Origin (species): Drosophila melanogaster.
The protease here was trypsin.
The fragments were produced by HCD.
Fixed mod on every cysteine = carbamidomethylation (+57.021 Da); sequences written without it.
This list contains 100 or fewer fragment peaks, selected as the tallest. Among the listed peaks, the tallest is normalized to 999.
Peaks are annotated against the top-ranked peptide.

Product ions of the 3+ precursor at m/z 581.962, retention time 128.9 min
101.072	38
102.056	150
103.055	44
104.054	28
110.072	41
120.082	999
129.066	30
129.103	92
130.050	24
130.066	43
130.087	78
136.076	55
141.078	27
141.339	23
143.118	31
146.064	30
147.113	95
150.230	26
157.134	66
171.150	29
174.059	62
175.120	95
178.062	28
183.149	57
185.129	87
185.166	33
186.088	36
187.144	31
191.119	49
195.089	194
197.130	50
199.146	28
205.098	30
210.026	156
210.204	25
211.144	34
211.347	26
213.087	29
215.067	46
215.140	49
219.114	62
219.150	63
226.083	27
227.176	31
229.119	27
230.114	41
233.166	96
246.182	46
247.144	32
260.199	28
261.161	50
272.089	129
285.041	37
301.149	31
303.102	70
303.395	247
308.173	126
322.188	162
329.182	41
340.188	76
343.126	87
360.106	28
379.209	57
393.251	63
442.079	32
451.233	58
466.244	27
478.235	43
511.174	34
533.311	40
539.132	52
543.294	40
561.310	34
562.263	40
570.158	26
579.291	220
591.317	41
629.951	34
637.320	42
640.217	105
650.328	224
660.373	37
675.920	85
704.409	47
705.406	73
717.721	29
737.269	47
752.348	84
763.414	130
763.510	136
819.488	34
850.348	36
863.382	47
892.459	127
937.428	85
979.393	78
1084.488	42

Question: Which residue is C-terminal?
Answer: Lysine (K).

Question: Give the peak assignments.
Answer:
* 147.113 = y1 +K
* 246.182 = y2 +V
* 393.251 = y3 +F
* 197.130 = y3++
* 637.320 = y5 +ED
* 752.348 = y6 +D
* 937.428 = y8 +GQ
* 1084.488 = y9 +F
* 219.114 = b2 +FA
* 561.310 = b6
* 660.373 = b7 +V
* 129.103 = y1-H2O
* 130.087 = y1-NH3
* 863.382 = y7-NH3
* 543.294 = b6-H2O
* 191.119 = a2
* 533.311 = a6
* 230.114 = int(TGA)
* 329.182 = int(TGAV)
* 360.106 = int(DED)
* 101.072 = Q immonium
* 102.056 = E immonium
* 120.082 = F immonium

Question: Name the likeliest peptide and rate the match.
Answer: FALTGAVFGQDEDFVK (99%)

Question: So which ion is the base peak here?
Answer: For m/z 120.082, the assignment is F immonium: the immonium ion of phenylalanine.

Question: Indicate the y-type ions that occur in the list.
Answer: y1, y2, y3, y5, y6, y8 and y9.

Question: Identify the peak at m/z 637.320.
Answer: You are looking at y5 at m/z 637.320, which corresponds to the last 5 residues (EDFVK), charge 1+.

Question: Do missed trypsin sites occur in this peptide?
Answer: There are none.